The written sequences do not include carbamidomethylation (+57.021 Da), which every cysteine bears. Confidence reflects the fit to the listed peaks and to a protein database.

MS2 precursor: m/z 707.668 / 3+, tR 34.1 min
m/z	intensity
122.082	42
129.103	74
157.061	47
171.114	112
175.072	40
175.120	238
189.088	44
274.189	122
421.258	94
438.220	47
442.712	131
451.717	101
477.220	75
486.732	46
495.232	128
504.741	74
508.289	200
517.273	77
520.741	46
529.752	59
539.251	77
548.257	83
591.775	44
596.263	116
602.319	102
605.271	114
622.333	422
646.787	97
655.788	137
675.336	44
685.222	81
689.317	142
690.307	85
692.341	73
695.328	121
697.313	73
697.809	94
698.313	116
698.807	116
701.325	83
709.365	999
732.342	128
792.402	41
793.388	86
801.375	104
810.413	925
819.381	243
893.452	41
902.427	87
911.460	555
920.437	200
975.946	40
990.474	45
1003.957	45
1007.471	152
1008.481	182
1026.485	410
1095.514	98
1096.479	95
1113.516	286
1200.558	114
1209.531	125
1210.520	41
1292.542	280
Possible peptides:
#1 [Acetyl]-FKRSDGSTSSDTTSNSFVR (0.98)
Chemical formula: C87H137N27O35
Theoretical neutral mass: 2119.9770 Da
Backbone bonds with an ion: 11 of 18
Protein match: Voltage-dependent L-type calcium channel subunit beta-1 (CACNB1, Q02641)
Taxon: Homo sapiens
Neutral mass: 2119.982 Da
Residues whose order the peaks leave open: F1-T8
Peak identities:
175.12 → y1
274.19 → y2
421.26 → y3
508.29 → y4
622.33 → y5
709.37 → y6
810.41 → y7
911.46 → y8
1026.49 → y9
1113.52 → y10
1200.56 → y11
1008.48 → b9
504.74 → b9++
1095.51 → b10
548.26 → b10++
692.34 → y6-NH3
792.40 → y7-H2O
793.39 → y7-NH3
893.45 → y8-H2O
1096.48 → y10-NH3
591.78 → y11-H2O++
990.47 → b9-H2O
539.25 → b10-H2O++
697.81 → b13-H2O++
698.31 → b13-NH3++
157.06 → int(SS-H2O)
175.07 → int(SS)
189.09 → int(ST)

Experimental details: The sample analysed here came from Homo sapiens. The sample was digested using trypsin. Fragmentation mode: HCD.